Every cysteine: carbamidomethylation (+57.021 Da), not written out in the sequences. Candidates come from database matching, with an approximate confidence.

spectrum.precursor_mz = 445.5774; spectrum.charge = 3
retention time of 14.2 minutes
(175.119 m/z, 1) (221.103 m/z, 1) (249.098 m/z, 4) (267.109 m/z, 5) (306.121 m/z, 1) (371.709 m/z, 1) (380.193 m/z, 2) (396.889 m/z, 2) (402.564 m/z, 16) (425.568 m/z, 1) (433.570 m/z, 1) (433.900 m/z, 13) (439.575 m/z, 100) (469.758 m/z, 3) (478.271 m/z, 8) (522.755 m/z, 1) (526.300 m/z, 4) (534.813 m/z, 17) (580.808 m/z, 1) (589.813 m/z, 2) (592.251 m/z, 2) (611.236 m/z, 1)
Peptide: EHLGRPWRQR (prob. 90%)
Chemical formula: C58H91N23O14
Intensity explained: 86%
Cleavages seen: 5 of 9
Observed mass: 1333.710 Da
Fragment annotation:
439.575 parent-H2O^3
534.813 y8^2
402.564 y9^3
478.271 y7^2
267.109 b2
249.098 b2-H2O
526.300 y8-NH3^2
469.758 y7-NH3^2
380.193 b3
175.119 y1
371.709 y5^2
580.808 b9^2

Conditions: Conditions of this sample: run type: standard. Spectra were acquired by HCD fragmentation. The sample consists of synthetic peptides.